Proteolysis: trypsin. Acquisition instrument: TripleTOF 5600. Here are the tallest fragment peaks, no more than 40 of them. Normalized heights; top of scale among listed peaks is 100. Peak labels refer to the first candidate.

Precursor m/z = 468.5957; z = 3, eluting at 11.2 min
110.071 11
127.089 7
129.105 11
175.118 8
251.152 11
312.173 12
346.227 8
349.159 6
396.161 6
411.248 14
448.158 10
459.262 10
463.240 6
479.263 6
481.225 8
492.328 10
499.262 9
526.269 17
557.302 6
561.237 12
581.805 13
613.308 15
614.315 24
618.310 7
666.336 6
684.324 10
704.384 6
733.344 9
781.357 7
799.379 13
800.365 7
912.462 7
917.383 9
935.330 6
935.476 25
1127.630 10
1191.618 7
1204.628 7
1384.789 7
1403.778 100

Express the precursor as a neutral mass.
1402.765 Da, i.e. (m/z − 1.00728) × 3.

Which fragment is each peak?
y(1) +R = 175.12; y(2) +H = 312.17; y(3) +V = 411.25; y(4) +D = 526.27; y(5) +S = 613.31; y(7) +DA = 799.38; y(8) +L = 912.46; y(10)++ +HL = 581.81; b(4) = 492.33; y(6)-H2O = 666.34; y(7)-H2O = 781.36; p = 1403.78; int. HLLD = 479.26; Imm-H = 110.07

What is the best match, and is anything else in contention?
KIHLLDASDVHR
Conf.: secure, 99%

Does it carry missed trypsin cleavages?
n = 1; after K1.